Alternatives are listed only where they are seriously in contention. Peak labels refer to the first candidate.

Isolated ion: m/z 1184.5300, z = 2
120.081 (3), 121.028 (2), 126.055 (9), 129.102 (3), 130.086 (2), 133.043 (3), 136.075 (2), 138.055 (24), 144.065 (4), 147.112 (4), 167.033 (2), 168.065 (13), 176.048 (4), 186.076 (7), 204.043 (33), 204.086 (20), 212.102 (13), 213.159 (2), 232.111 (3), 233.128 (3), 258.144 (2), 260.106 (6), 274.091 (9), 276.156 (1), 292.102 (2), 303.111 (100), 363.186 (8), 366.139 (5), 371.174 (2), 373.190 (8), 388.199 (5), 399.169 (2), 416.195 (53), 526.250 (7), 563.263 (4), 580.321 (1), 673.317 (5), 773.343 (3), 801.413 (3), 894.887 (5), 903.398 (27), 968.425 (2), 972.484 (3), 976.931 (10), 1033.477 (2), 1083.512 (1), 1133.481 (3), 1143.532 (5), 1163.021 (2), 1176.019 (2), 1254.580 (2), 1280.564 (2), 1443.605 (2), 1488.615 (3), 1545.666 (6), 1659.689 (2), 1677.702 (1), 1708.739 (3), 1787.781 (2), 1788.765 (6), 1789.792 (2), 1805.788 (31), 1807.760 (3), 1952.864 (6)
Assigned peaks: 147.11 (y(1) +K); 276.16 (y(2) +E); 363.19 (y(3) +S); 526.25 (y(4) +Y); 673.32 (y(5) +F); 801.41 (y(6) +K); 972.48 (y(8) +GN); 1143.53 (y(10) +GN); 1545.67 (y(14)); 773.34 (y(14)++); 1708.74 (y(15) +Y); 1805.79 (y(16) +P); 903.40 (y(16)++); 1952.86 (y(17) +F); 976.93 (y(17)++); 1033.48 (y(18)++ +L); 204.04 (b(1) +(+43.01)-C(+57.02)); 303.11 (b(2) +V); 416.20 (b(3) +L); 563.26 (b(4) +F); 129.10 (y(1)-H2O); 130.09 (y(1)-NH3); 258.14 (y(2)-H2O); 1254.58 (y(11)-NH3); 1787.78 (y(16)-H2O); 1788.77 (y(16)-NH3); 894.89 (y(16)-NH3++); 968.43 (y(17)-NH3++); 176.05 (a(1)); 388.20 (a(3)); 1176.02 (prec-NH3++); 213.16 (VL internal); 120.08 (imm(F)); 133.04 (imm(C(cam))); 136.08 (imm(Y))
Possible peptides:
1. (+43.01)-C(+57.02)VLFPYGGC(+57.02)QGNGNKFYSEK [high, 99%]
Molecular formula: C104H150N28O32S2
Calculated monoisotopic mass: 2367.0412 Da
Matched intensity: 70%
Bond coverage: 14 of 19
Order not fixed by the main ion series: G7-Q10, G11-N12, G13-N14

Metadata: The sample originates from Homo sapiens. Sample conditions: material: urine; clinical group: healthy; extract: protein fraction (ultrafiltration retentate, digested); fraction: fraction 3-5; method: LC-MS/MS, Q Exactive. Fragmentation: HCD.